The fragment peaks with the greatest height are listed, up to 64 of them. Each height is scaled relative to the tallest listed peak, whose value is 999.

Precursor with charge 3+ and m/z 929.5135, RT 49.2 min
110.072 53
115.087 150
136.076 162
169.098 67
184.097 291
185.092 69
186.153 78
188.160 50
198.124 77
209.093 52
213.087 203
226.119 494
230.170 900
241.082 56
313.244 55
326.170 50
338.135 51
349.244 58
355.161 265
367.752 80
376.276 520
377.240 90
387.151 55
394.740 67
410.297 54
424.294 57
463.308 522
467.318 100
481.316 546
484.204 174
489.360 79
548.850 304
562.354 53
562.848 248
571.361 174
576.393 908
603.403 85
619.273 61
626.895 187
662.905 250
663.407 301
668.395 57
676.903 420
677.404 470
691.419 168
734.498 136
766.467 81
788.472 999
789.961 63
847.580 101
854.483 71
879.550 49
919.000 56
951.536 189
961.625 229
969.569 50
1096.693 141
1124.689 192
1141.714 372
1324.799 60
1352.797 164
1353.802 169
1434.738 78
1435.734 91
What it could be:
#1 [TMT6plex]-FK[TMT6plex]LNYK[Succinyl]PQEEYPDLSK[TMT6plex] [probable]
Formula: C121[13C]12H203N24[15N]3O37; Mass error: +1.4 ppm; Matched intensity: 74%; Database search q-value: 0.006; Source protein: Creatine kinase M-type (Ckm, P07310); Residues: 10-25; Protein's organism: Mus musculus; Stretches of unproven order: P7-E10
Annotation: 788.47: y5, 576.39: y3, 230.17: intact tag, 481.32: b4++, 463.31: y2, 376.28: y1, 226.12: int PQ, 677.40: b6++ M+1, 676.90: b6++, 355.16: int PQE, 562.85: b5++, 961.63: b4, 213.09: int PD, 1124.69: b5, 951.54: y6, 484.20: int PQEE, 1353.80: b6 M+1, 691.42: y4, 1352.80: b6, 136.08: imm Y, 1096.69: a5, 734.50: b2, 847.58: b3, 1435.73: y10 M+1, 377.24: b1, 367.75: b2++, 1434.74: y10, 198.12: int PQ-CO, 185.09: int PD-CO, 394.74: y5++, 1324.80: a6, 349.24: a1, 668.40: b6-NH3++, 424.29: b3++, 387.15: int QEE, 326.17: int K[Succinyl]P

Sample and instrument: Origin (species): Mus musculus. Recorded for this sample: strain: C57BL/6 background; material: tibialis anterior muscle; health: mixed: healthy and Duchenne muscular dystrophy models; time: 16 weeks of age; multiplexed genotypes: wild type, mdx, mdx52 (3 mice each); fraction: IEF fraction 52. Digest: trypsin. The peptide ions were fragmented by HCD; the mass spectrometer was Q Exactive.